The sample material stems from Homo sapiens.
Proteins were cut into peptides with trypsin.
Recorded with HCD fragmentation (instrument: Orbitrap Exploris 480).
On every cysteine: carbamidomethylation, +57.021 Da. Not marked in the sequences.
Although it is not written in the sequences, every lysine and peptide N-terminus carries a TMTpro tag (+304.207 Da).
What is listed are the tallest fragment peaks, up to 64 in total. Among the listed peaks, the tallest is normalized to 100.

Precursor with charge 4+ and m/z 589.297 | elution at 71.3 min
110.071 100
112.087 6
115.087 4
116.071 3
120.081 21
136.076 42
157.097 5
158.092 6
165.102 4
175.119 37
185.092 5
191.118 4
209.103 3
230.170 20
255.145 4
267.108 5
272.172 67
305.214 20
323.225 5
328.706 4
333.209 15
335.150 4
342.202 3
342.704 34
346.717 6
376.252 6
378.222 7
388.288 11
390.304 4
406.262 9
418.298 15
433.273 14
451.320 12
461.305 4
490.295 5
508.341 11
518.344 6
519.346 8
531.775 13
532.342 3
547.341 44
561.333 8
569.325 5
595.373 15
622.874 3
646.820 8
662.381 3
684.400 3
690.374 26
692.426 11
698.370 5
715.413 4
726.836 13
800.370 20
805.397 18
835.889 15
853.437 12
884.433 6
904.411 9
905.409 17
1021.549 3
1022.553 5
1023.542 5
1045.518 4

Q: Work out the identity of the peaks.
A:
ion	m/z
immonium H	110.071
immonium R-NH3	112.087
immonium F	120.081
immonium Y	136.076
y1-NH3	158.092
y1	175.119
int(HA)	209.103
int(EH)	267.108
whole tag	305.214
b3^2+	342.704
b4^2+	378.222
a1	390.304
b1	418.298
a2	519.346
b6^2+	531.775
b2	547.341
b8^2+	646.820
b3	684.400
y12^2+	726.836
y13^2+	800.370
y7	805.397
y14^2+	835.889
y15^2+	904.411
y9-NH3	1045.518

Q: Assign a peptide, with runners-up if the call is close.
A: LEHAFCTETRPYNQGAR - 99%